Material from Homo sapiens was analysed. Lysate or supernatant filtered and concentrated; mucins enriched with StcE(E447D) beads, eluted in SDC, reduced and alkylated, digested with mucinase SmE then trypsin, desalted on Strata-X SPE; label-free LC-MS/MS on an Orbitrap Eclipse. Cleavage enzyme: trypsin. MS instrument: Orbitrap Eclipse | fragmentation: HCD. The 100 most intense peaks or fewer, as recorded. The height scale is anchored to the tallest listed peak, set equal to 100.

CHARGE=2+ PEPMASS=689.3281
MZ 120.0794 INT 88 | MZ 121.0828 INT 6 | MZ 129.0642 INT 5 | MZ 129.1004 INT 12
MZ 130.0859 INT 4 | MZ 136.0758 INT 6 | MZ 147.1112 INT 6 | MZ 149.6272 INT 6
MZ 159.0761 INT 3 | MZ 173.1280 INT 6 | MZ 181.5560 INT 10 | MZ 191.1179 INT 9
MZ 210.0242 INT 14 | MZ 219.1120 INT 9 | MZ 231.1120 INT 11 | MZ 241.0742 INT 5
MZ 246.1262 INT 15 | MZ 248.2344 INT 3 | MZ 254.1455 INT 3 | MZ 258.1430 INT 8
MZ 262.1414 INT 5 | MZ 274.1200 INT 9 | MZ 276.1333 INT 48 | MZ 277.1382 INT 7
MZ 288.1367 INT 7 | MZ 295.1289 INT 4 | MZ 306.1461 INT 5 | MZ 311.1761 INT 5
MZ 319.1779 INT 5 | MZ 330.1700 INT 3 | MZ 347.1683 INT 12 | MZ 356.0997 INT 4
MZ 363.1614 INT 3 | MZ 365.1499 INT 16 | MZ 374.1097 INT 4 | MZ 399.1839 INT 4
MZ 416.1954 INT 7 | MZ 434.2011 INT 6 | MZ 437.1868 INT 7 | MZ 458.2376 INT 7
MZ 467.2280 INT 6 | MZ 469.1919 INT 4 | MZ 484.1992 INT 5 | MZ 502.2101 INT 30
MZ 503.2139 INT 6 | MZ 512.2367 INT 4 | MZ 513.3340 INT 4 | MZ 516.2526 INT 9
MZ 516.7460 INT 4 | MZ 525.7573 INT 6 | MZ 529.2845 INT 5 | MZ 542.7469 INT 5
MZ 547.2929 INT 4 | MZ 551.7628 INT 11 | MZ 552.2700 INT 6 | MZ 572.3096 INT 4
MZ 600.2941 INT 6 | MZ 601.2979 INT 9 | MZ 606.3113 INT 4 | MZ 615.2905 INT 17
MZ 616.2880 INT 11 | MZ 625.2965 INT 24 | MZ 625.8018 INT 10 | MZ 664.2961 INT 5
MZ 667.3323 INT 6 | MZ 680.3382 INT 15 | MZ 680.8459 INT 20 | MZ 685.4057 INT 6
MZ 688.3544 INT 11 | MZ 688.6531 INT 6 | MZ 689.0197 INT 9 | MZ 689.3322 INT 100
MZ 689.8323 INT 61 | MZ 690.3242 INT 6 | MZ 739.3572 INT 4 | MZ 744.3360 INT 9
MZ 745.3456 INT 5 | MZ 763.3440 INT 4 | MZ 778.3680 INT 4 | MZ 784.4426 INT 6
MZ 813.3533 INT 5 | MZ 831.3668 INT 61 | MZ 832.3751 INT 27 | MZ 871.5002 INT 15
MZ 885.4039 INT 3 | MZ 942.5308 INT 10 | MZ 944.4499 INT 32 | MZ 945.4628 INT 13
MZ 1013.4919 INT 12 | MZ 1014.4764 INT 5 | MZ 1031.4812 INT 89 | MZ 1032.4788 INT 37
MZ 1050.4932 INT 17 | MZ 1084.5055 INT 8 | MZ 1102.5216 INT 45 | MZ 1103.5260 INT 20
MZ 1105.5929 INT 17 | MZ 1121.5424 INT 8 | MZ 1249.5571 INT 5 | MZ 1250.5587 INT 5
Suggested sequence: GAFASLSELHCDK, probability 99%
Mods: none
Calculated mass: 1376.6395 Da
Mass error: +1.6 ppm
Share of listed intensity explained: 58%
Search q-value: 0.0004
Protein match: Hemoglobin fetal subunit beta (P02081)
Protein positions: 82-94
Labelled peaks: 120.0794: Imm-F; 121.0828: Imm-F M+1; 129.0642: b2; 129.1004: y1-18; 130.0859: y1-17; 147.1112: y1; 159.0761: internal-AS; 191.1179: internal-AF-28; 219.1120: internal-AF; 241.0742: internal-HC; 262.1414: y2; 276.1333: b3; 277.1382: b3 M+1; 306.1461: internal-FAS; 319.1779: a4; 347.1683: b4; 356.0997: internal-HCD; 365.1499: y3; 416.1954: b5-18; 434.2011: b5; 467.2280: internal-SELH; 484.1992: y4-18; 502.2101: y4; 503.2139: y4 M+1; 516.2526: y9^2; 529.2845: b6-18; 542.7469: y10-18^2; 547.2929: b6; 551.7628: y10^2; 615.2905: y5; 616.2880: y5 M+1; 625.2965: y11^2; 625.8018: y11^2 M+1; 744.3360: y6; 745.3456: y6 M+1; 813.3533: y7-18; 831.3668: y7; 832.3751: y7 M+1; 944.4499: y8; 1013.4919: b10; 1031.4812: y9; 1032.4788: y9 M+1; 1084.5055: y10-18; 1102.5216: y10; 1103.5260: y10 M+1